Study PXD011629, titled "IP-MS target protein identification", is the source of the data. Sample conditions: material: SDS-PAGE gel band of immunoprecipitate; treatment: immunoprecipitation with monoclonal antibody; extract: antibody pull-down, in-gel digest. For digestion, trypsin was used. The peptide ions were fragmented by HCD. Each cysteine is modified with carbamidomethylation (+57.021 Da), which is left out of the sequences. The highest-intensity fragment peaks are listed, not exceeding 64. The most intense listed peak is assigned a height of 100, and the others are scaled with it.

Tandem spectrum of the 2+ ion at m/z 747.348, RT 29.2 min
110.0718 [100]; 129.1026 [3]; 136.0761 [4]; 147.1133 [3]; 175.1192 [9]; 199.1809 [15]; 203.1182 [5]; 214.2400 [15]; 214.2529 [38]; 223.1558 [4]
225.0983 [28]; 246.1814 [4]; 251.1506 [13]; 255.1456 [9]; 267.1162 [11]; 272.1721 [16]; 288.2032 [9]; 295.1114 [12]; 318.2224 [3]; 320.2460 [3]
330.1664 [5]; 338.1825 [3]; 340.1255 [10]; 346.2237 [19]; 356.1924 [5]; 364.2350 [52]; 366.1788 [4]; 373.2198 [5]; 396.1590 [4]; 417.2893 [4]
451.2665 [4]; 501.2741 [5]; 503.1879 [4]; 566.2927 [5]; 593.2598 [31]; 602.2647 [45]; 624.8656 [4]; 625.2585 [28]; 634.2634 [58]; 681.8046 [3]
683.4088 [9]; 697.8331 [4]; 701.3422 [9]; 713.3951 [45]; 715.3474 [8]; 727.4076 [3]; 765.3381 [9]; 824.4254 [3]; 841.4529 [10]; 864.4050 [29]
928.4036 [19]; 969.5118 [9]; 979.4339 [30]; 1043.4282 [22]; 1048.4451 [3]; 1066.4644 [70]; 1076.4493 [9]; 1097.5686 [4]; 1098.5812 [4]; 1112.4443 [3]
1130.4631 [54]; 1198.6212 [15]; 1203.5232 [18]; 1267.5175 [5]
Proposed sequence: LLHSDYM[+15.9949]NMTPR [likely, 65%] or LLHSDYMNM[+15.9949]TPR [long shot, 30%]
From protein: T-cell-specific surface glycoprotein CD28 (CD28, P10747) | Observed mass: 1492.681 Da
Peak labels under the best match:
110.0718 [100] immonium H; 129.1026 [3] n/a; 136.0761 [4] immonium Y; 147.1133 [3] n/a; 175.1192 [9] y1; 199.1809 [15] a2; 203.1182 [5] n/a; 214.2400 [15] n/a; 214.2529 [38] n/a; 223.1558 [4] int(LH-CO)
225.0983 [28] int(HS); 246.1814 [4] n/a; 251.1506 [13] int(LH); 255.1456 [9] y2-NH3; 267.1162 [11] n/a; 272.1721 [16] y2; 288.2032 [9] n/a; 295.1114 [12] n/a; 318.2224 [3] n/a; 320.2460 [3] n/a
330.1664 [5] n/a; 338.1825 [3] int(LHS); 340.1255 [10] int(HSD); 346.2237 [19] b3-H2O; 356.1924 [5] y3-NH3; 364.2350 [52] b3; 366.1788 [4] n/a; 373.2198 [5] y3; 396.1590 [4] n/a; 417.2893 [4] n/a
451.2665 [4] b4; 501.2741 [5] n/a; 503.1879 [4] int(HSDY); 566.2927 [5] b5; 593.2598 [31] n/a; 602.2647 [45] y10-CH4SO^2; 624.8656 [4] n/a; 625.2585 [28] y10-H2O^2; 634.2634 [58] y10^2; 681.8046 [3] y11-H2O^2
683.4088 [9] n/a; 697.8331 [4] n/a; 701.3422 [9] y6-CH4SO; 713.3951 [45] n/a; 715.3474 [8] precursor-CH4SO^2; 727.4076 [3] n/a; 765.3381 [9] y6; 824.4254 [3] n/a; 841.4529 [10] n/a; 864.4050 [29] y7-CH4SO
928.4036 [19] y7; 969.5118 [9] n/a; 979.4339 [30] y8-CH4SO; 1043.4282 [22] y8; 1048.4451 [3] n/a; 1066.4644 [70] y9-CH4SO; 1076.4493 [9] n/a; 1097.5686 [4] n/a; 1098.5812 [4] n/a; 1112.4443 [3] y9-H2O
1130.4631 [54] y9; 1198.6212 [15] n/a; 1203.5232 [18] y10-CH4SO; 1267.5175 [5] y10